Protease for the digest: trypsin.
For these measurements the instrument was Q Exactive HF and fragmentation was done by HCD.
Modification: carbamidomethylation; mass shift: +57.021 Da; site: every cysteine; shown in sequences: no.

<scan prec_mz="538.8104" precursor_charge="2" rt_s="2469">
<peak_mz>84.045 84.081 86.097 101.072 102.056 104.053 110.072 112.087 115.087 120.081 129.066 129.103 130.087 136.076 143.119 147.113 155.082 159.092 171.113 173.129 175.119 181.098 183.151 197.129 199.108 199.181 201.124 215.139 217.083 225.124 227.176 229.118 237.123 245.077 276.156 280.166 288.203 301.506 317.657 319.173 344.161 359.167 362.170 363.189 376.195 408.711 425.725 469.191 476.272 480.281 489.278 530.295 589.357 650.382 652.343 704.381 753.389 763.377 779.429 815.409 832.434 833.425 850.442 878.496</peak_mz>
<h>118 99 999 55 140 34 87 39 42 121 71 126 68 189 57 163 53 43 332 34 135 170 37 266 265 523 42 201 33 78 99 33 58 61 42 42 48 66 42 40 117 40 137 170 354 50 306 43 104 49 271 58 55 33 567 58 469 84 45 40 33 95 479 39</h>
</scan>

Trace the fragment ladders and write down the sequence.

The precursor has m/z 538.8104 and charge 2+, which gives a neutral mass of 1075.606 Da.

Stepping through the y ions from the C-terminus, beginning from water plus a proton (19.018):
y1 175.119: +156.101 = R
y3 319.173: +144.054 = a gap, perhaps G + S
y4 376.195: +57.022 = G
y5 489.278: +113.083 = L/I
y6 652.343: +163.065 = Y
y7 753.389: +101.046 = T
y8 850.442: +97.053 = P
From the final y ion to the full peptide (MH+): 226.17 = a gap consistent with L/I + L/I

Sequence with mass gaps: [gap 226.17]PTYLG[gap 144.054]R. I and L are not distinguished.

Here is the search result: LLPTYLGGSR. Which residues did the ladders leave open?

The gap of 226.17 is LL, calculated 226.168.
The gap of 144.054 is GS, calculated 144.053.
Total: 1075.603 Da calculated, 1075.606 Da from the precursor.

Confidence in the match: 0.99
Ions assigned: 86.097 is imm. L/I; 112.087 is imm. R-NH3; 136.076 is imm. Y; 143.119 is internal-LG-CO; 171.113 is internal-LG; 175.119 is y1; 181.098 is internal-PT-H2O; 199.108 is internal-PT; 199.181 is a2; 227.176 is b2; 319.173 is y3; 344.161 is internal-PTY-H2O; 359.167 is y4-NH3; 362.170 is internal-PTY; 376.195 is y4; 425.725 is y8^2; 489.278 is y5; 530.295 is precursor-NH3^2; 652.343 is y6; 753.389 is y7; 832.434 is y8-H2O; 850.442 is y8